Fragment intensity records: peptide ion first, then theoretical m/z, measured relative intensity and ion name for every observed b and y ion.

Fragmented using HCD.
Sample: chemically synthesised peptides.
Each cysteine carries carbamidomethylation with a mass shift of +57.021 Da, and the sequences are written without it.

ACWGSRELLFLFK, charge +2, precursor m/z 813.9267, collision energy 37
[147.113, 89] y1
[232.075, 28] b2
[294.181, 94] y2
[407.265, 16] y3
[424.179, 8] b7 2+
[480.721, 9] b8 2+
[537.263, 10] b9 2+
[554.334, 10] y4
[718.309, 9] b6
[847.352, 22] b7
[960.436, 47] b8
[1073.520, 91] b9
[1152.678, 3] y9
[1209.699, 5] y10
[1220.588, 100] b10
[1333.672, 36] b11
[1395.778, 8] y11
[1480.741, 9] b12

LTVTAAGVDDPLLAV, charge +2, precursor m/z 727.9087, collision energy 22
[118.086, 7] y1
[189.123, 70] y2
[215.139, 7] b2
[302.207, 17] y3
[415.255, 5] b4
[486.292, 10] b5
[512.344, 10] y5
[557.329, 14] b6
[614.351, 6] b7
[627.371, 4] y6
[713.419, 13] b8
[742.398, 7] y7
[828.446, 9] b9
[841.467, 4] y8
[898.488, 12] y9
[943.473, 17] b10
[969.525, 10] y10
[1040.526, 12] b11
[1040.562, 12] y11
[1153.610, 100] b12
[1266.694, 23] b13

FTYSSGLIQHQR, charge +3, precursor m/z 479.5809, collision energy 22
[175.119, 1] y1
[220.622, 1] y3 2+
[249.123, 27] b2
[284.651, 1] y4 2+
[303.178, 2] y2
[341.193, 1] y5 2+
[397.735, 1] y6 2+
[412.187, 1] b3
[426.246, 4] y7 2+
[440.236, 3] y3
[469.762, 12] y8 2+
[499.219, 1] b4
[513.278, 29] y9 2+
[567.783, 1] b10 2+
[568.295, 5] y4
[594.810, 100] y10 2+
[643.272, 1] b6
[645.333, 26] y11 2+
[681.379, 2] y5
[756.356, 1] b7
[794.463, 1] y6
[851.485, 1] y7
[938.517, 1] y8
[1025.549, 1] y9

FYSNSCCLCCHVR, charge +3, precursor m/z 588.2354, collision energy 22
[175.119, 2] y1
[274.187, 1] y2
[286.142, 1] y4 2+
[311.139, 15] b2
[366.157, 1] y5 2+
[398.171, 2] b3
[411.246, 1] y3
[422.699, 1] y6 2+
[502.715, 1] y7 2+
[512.214, 1] b4
[571.277, 2] y4
[582.730, 4] y8 2+
[599.246, 1] b5
[626.246, 8] y9 2+
[683.268, 8] y10 2+
[726.784, 100] y11 2+
[731.308, 2] y5
[808.315, 14] y12 2+
[844.392, 1] y6
[1004.422, 1] y7
[1164.453, 1] y8
[1251.485, 1] y9

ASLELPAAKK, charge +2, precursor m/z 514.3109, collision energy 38
[147.113, 7] y1
[159.076, 13] b2
[257.671, 4] y5 2+
[272.160, 5] b3
[275.208, 18] y2
[314.213, 1] y6 2+
[346.245, 16] y3
[401.203, 8] b4
[417.282, 8] y4
[435.276, 2] y8 2+
[478.792, 1] y9 2+
[514.335, 100] y5
[627.419, 38] y6
[756.461, 34] y7
[869.545, 10] y8
[956.578, 3] y9

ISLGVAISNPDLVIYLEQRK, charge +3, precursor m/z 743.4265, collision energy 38
[147.113, 11] y1
[201.123, 71] b2
[303.214, 8] y2
[371.229, 24] b4
[418.735, 3] y6 2+
[431.272, 42] y3
[470.297, 7] b5
[475.277, 5] y7 2+
[541.334, 7] b6
[560.315, 28] y4
[673.399, 38] y5
[687.393, 43] y11 2+
[744.414, 17] y12 2+
[787.930, 10] y13 2+
[836.462, 100] y6
[844.473, 4] y14 2+
[949.547, 96] y7
[958.036, 4] y17 2+
[1048.615, 59] y8
[1161.699, 30] y9
[1276.726, 14] y10
[1373.779, 77] y11
[1487.822, 10] y12
[1574.854, 22] y13

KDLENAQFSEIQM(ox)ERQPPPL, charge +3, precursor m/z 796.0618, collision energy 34
[132.102, 12] y1
[229.155, 63] y2
[244.129, 8] b2
[326.207, 100] y3
[336.172, 4] b6 2+
[357.213, 12] b3
[423.260, 74] y4
[486.256, 9] b4
[600.299, 6] b5
[638.314, 3] b11 2+
[671.336, 10] b6
[707.420, 8] y6
[799.394, 19] b7
[836.462, 6] y7
[918.433, 18] b15 2+
[946.463, 9] b8
[950.965, 8] y16 2+
[982.463, 30] b16 2+
[983.498, 18] y8
[1162.537, 12] b10

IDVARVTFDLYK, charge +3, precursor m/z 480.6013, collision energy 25
[147.113, 3] y1
[229.118, 8] b2
[278.166, 1] b5 2+
[310.176, 2] y2
[327.700, 1] b6 2+
[328.187, 1] b3
[343.181, 1] y5 2+
[378.224, 1] b7 2+
[393.705, 1] y6 2+
[423.260, 3] y3
[443.239, 1] y7 2+
[451.758, 1] b8 2+
[509.272, 1] b9 2+
[521.290, 1] y8 2+
[538.287, 1] y4
[555.325, 1] b5
[556.809, 10] y9 2+
[565.814, 1] b10 2+
[606.343, 51] y10 2+
[647.346, 1] b11 2+
[654.393, 1] b6
[663.856, 100] y11 2+
[685.356, 1] y5
[755.441, 1] b7
[786.403, 1] y6
[885.472, 1] y7
[902.509, 1] b8
[1017.536, 2] b9
[1112.610, 1] y9
[1130.620, 1] b10

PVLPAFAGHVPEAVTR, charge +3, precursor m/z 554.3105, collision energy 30
[175.119, 8] y1
[197.128, 65] b2
[310.213, 22] b3
[336.687, 8] y6 2+
[445.748, 23] b9 2+
[454.751, 2] y8 2+
[483.262, 4] y9 2+
[495.282, 7] b10 2+
[518.780, 3] y10 2+
[575.315, 2] y5
[592.315, 12] y11 2+
[627.833, 11] y12 2+
[672.367, 93] y6
[676.359, 100] y13 2+
[732.902, 44] y14 2+
[753.429, 4] b8
[771.436, 13] y7
[782.436, 8] y15 2+
[890.488, 5] b9
[908.495, 8] y8
[965.516, 9] y9
[1036.553, 4] y10
[1183.622, 2] y11

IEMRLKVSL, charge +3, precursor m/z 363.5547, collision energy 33
[132.102, 74] y1
[219.134, 100] y2
[243.134, 5] b2
[318.202, 3] y3
[423.765, 25] y7 2+
[479.281, 9] b8 2+
[488.286, 23] y8 2+
[530.276, 9] b4
[715.482, 6] y6
[846.523, 4] y7

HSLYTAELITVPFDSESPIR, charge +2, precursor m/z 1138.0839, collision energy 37
[175.119, 23] y1
[225.098, 100] b2
[338.182, 33] b3
[385.256, 9] y3
[472.288, 46] y4
[501.246, 19] b4
[602.293, 8] b5
[673.330, 13] b6
[688.362, 79] y6
[802.373, 27] b7
[803.389, 15] y7
[915.457, 20] b8
[1028.541, 6] b9
[1047.510, 72] y9
[1129.589, 6] b10
[1146.579, 24] y10
[1247.627, 38] y11
[1360.711, 31] y12
[1473.795, 19] y13
[1602.837, 12] y14
[1673.875, 13] y15
[1674.837, 10] b15
[1774.922, 12] y16

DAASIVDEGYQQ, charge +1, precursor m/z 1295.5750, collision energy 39
[147.076, 7] y1
[187.071, 92] b2
[258.108, 100] b3
[275.135, 7] y2
[345.140, 54] b4
[458.225, 6] b5
[557.293, 1] b6
[672.320, 1] b7

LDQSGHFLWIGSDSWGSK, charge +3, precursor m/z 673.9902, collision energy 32
[147.113, 13] y1
[234.145, 6] y2
[291.166, 18] y3
[357.177, 2] b3
[449.725, 3] b8 2+
[477.246, 8] y4
[542.764, 5] b9 2+
[564.278, 18] y5
[638.289, 6] b6
[679.305, 6] y6
[760.370, 3] y13 2+
[766.337, 16] y7
[785.358, 15] b7
[823.358, 100] y8
[898.442, 19] b8
[936.442, 29] y9
[937.429, 12] b17 2+
[953.940, 11] y17 2+
[1084.521, 23] b9
[1122.521, 18] y10
[1235.605, 5] y11
[1382.674, 6] y12